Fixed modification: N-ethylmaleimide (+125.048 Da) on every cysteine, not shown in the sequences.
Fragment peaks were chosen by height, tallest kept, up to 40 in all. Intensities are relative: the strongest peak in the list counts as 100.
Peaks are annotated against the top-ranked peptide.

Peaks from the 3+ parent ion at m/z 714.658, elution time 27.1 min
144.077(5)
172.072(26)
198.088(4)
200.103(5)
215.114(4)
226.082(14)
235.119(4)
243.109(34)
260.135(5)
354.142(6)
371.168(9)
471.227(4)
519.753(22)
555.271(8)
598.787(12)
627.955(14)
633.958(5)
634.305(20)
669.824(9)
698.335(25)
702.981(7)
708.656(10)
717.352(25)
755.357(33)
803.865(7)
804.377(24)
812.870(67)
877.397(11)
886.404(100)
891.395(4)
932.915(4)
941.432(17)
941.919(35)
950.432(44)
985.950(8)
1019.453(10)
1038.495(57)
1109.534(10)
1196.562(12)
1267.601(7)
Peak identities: 717.352: y6 | 471.227: y8^2+ +HS | 1038.495: y9 +P | 519.753: y9^2+ | 1109.534: y10 +A | 555.271: y10^2+ | 1196.562: y11 +S | 598.787: y11^2+ | 1267.601: y12 +A | 634.305: y12^2+ | 669.824: y13^2+ +A | 698.335: y14^2+ +G | 755.357: y15^2+ +N | 812.870: y16^2+ +D | 886.404: y17^2+ +F | 950.432: y18^2+ +Q | 633.958: y18^3+ | 985.950: y19^2+ +A | 172.072: b2 +NG | 243.109: b3 +A | 371.168: b4 +Q | 803.865: y16-H2O^2+ | 877.397: y17-H2O^2+ | 941.919: y18-NH3^2+ | 226.082: b3-NH3 | 354.142: b4-NH3 | 144.077: a2 | 215.114: a3 | 708.656: precursor-H2O^3+ | 200.103: AQ internal | 235.119: PH internal
Candidates, best first:
  NGAQFDNGAASAPHSPTSQER [99%]
Modified residues: none
Intensity explained: 88%
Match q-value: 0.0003

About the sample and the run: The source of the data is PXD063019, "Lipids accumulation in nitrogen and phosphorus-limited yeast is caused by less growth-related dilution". The study's record names Yarrowia lipolytica and Rhodotorula toruloides. Protease used: trypsin. The technique used to fragment the peptides was HCD.